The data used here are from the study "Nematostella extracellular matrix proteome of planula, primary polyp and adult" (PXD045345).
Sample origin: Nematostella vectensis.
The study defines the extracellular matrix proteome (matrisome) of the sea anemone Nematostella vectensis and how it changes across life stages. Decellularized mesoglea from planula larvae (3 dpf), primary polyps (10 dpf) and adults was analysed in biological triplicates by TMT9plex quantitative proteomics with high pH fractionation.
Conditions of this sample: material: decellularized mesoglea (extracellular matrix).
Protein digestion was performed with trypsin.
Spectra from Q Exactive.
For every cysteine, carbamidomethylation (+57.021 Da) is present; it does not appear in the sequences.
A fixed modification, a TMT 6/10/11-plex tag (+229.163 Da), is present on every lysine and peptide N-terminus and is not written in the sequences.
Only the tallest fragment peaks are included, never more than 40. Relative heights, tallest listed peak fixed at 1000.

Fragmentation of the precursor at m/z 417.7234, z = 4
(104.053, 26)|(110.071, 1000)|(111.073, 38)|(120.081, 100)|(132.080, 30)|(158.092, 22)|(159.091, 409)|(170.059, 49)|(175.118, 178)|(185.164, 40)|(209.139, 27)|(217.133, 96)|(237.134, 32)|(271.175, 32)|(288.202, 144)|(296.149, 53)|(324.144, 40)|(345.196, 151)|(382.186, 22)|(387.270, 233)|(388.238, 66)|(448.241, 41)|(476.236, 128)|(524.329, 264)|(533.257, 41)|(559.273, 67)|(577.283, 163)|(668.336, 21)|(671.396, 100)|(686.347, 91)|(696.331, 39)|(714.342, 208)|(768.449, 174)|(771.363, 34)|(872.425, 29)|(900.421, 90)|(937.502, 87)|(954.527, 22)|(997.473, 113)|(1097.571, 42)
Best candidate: DMTHWPFHVIR (99%)
Modified residues: only the fixed ones; Monoisotopic mass: 1666.8605 Da; Mass error: +2.4 ppm; Matched intensity: 91%; Bonds covered: 10 of 10; Protein: Uncharacterized protein (NEMVEDRAFT_v1g189485, A7SG65); Residues: 86-96; Species: Nematostella vectensis; Measured neutral mass: 1666.864 Da; Stretches of unproven order: none
Explained peaks: 175.118 y1, 288.202 y2, 387.270 y3, 524.329 y4, 671.396 y5, 768.449 y6, 954.527 y7, 345.196 b1, 476.236 b2, 577.283 b3, 714.342 b4, 900.421 b5, 997.473 b6, 158.092 y1-NH3, 271.175 y2-NH3, 937.502 y7-NH3, 559.273 b3-H2O, 696.331 b4-H2O, 448.241 a2, 686.347 a4, 872.425 a5, 209.139 internal HV-CO, 237.134 internal HV, 296.149 internal HW-CO, 324.144 internal HW, 382.186 internal PFH, 104.053 imm(M), 110.071 imm(H), 120.081 imm(F), 159.091 imm(W), 111.073 imm(H) isotope